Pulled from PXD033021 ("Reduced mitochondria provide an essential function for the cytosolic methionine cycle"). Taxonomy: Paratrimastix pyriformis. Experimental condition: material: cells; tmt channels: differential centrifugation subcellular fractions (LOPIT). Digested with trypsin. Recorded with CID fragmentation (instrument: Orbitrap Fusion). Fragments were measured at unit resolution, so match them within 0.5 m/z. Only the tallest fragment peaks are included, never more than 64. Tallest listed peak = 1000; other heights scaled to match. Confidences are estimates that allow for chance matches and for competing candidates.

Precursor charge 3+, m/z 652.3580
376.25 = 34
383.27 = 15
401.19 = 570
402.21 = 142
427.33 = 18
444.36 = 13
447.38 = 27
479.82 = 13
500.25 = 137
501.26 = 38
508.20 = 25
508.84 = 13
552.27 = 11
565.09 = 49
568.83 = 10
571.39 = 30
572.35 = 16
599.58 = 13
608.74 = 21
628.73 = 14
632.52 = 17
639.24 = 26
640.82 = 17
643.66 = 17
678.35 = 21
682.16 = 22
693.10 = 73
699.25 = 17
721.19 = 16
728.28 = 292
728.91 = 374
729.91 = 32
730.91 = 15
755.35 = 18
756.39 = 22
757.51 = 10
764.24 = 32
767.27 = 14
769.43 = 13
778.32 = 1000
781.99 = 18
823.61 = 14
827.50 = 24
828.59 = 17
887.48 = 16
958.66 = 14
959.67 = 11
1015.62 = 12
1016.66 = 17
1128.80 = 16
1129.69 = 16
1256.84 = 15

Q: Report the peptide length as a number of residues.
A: 16 residues long.

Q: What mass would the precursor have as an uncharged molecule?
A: 1954.052 Da; that is (m/z − 1.00728) times 3.

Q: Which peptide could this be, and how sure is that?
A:
1) [TMT6plex]-EIANVMAGLQQAVPER 99%

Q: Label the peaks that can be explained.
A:
401.19 → y3
402.21 → y3 M+1
500.25 → y4
501.26 → y4 M+1
508.20 → b8++
565.09 → b9++
571.39 → y5
639.24 → b4-H2O
693.10 → b11++
728.28 → b12++
756.39 → b5
757.51 → b5 M+1
778.32 → b13++
827.50 → y7

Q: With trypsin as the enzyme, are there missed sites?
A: No, none.